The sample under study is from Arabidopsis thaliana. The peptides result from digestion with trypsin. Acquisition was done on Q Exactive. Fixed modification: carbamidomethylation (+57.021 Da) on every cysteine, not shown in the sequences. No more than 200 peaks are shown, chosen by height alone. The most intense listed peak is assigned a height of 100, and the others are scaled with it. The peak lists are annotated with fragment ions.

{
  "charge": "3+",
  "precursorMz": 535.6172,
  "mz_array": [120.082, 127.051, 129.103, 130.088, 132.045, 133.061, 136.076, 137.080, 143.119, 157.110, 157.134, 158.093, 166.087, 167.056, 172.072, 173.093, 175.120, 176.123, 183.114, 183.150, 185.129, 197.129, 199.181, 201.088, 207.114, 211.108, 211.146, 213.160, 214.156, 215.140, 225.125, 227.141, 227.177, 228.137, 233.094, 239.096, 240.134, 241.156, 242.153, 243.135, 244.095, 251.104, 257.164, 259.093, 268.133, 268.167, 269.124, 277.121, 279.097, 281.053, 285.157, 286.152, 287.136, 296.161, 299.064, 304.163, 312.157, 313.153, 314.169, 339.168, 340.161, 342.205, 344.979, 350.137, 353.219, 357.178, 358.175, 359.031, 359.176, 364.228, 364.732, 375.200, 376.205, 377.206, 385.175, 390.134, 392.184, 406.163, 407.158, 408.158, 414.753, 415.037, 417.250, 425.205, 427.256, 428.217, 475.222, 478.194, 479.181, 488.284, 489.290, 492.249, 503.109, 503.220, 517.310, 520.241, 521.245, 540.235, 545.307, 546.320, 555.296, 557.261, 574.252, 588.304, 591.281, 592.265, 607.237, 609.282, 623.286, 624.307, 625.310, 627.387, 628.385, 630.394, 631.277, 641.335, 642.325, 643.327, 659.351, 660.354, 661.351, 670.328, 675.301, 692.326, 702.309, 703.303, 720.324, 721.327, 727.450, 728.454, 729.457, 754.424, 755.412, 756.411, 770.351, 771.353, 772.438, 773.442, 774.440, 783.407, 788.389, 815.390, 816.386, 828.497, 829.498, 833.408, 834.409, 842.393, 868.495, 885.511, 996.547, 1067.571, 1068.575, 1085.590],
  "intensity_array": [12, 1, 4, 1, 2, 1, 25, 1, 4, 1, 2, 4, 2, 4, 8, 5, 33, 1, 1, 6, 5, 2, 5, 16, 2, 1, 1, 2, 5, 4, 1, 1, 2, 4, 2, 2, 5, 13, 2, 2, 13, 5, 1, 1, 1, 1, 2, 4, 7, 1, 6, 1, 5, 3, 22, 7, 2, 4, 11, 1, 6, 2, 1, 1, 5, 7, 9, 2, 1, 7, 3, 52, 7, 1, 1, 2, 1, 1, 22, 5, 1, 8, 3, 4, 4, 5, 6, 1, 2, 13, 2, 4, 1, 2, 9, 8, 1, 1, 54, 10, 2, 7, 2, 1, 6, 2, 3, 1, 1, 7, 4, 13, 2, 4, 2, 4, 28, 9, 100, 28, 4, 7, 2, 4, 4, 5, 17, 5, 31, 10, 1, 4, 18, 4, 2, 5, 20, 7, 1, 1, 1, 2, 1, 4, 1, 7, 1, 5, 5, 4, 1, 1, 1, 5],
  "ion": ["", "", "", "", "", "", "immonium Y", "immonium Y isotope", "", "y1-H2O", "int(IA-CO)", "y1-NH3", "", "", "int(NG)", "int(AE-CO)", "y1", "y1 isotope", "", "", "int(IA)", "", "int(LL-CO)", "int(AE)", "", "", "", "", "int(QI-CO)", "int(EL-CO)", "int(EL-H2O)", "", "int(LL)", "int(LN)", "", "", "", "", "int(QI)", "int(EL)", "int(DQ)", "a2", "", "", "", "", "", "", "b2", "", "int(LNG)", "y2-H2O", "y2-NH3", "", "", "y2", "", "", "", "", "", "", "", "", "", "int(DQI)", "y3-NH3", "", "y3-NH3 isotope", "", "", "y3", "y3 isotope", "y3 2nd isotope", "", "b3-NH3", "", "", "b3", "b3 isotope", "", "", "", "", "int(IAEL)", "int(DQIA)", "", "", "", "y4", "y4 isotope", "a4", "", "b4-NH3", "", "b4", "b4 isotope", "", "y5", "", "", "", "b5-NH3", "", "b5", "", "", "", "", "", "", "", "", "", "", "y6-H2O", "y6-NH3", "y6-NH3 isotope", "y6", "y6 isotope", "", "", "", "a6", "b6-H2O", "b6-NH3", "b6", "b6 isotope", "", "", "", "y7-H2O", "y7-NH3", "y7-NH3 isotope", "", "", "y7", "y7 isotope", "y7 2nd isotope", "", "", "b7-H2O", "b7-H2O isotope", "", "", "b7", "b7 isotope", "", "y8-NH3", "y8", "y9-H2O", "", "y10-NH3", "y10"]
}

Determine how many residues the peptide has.
14 residues.

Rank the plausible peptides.
YDQIAELLNGIAER, 99%